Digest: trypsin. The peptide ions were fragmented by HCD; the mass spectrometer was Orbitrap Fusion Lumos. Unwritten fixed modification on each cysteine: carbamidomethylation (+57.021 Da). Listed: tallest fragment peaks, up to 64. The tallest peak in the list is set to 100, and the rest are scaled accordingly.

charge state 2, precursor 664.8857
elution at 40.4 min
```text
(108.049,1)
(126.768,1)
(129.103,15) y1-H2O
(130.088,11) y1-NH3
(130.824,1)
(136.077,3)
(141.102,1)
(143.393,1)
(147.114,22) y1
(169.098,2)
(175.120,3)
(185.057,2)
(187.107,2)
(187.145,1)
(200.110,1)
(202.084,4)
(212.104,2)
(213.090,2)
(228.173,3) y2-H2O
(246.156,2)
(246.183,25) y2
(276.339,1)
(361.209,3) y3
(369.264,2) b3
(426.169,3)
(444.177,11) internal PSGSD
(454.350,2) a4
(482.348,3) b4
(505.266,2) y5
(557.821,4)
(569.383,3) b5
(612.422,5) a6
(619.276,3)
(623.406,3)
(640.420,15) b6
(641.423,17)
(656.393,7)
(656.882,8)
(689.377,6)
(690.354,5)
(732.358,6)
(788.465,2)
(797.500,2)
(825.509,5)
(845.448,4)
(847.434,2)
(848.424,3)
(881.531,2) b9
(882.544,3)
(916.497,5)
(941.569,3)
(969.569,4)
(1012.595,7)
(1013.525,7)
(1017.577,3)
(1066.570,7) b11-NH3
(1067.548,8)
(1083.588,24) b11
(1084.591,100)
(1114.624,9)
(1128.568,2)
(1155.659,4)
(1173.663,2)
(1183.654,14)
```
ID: RVLISAPSGSDVK (confidence 99%)
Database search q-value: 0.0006
Neutral mass: 1327.757 Da